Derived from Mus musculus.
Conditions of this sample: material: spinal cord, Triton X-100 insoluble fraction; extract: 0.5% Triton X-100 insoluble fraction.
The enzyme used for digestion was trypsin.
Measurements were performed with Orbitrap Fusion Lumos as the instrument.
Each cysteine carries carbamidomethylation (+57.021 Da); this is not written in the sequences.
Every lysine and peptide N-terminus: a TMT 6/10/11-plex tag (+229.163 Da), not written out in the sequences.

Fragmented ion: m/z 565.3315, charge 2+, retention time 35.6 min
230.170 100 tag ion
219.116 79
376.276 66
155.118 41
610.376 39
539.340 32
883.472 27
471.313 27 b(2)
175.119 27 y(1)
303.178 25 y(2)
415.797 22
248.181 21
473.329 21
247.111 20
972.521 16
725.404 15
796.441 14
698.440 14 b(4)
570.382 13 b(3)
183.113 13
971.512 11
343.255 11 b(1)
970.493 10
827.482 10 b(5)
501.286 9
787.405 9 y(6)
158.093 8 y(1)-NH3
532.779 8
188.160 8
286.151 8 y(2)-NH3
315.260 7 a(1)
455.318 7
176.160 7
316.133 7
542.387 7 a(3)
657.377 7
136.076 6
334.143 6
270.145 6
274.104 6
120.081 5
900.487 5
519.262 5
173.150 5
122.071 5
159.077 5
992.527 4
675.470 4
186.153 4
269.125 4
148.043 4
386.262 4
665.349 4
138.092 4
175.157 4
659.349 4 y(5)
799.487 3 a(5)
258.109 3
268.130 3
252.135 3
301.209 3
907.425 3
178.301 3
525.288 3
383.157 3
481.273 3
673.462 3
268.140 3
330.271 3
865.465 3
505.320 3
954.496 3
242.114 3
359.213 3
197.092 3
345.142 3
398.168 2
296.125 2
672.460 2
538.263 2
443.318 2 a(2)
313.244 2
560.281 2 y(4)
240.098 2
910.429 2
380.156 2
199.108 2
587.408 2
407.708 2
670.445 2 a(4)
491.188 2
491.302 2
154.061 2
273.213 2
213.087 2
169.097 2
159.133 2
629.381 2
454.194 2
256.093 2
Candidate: LQVQEQR
Est. probability: 98%
Modified residues: only the fixed ones
Monoisotopic mass: 1128.6454 Da
Precursor error: +2.7 ppm
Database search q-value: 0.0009
Order not shown by the fragments: none